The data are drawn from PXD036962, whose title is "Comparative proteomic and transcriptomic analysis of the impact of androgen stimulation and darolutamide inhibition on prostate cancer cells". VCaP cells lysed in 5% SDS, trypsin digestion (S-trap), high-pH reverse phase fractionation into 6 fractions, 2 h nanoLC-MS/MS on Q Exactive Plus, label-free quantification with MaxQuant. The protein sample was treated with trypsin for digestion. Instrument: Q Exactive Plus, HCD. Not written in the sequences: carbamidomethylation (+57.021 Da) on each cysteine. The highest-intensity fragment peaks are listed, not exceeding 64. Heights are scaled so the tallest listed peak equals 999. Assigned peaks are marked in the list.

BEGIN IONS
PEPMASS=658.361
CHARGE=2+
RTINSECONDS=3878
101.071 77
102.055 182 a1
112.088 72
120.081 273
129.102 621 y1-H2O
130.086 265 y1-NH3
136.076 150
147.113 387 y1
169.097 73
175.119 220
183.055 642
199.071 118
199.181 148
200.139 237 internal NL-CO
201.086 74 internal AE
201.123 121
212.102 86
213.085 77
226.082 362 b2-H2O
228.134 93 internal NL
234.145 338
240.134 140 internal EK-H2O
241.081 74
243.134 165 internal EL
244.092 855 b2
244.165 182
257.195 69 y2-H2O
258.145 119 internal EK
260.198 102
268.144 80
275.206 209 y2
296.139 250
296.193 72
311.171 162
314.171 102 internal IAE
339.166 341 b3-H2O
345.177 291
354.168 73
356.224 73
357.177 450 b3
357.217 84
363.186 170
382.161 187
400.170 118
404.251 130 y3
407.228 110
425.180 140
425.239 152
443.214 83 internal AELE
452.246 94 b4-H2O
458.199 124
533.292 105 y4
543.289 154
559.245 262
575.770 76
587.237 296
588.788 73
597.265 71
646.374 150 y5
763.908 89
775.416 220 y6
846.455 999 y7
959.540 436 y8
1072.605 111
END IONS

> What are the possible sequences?
ENLIAELEEKK (prob. 99%)

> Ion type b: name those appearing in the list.
b2 and b3.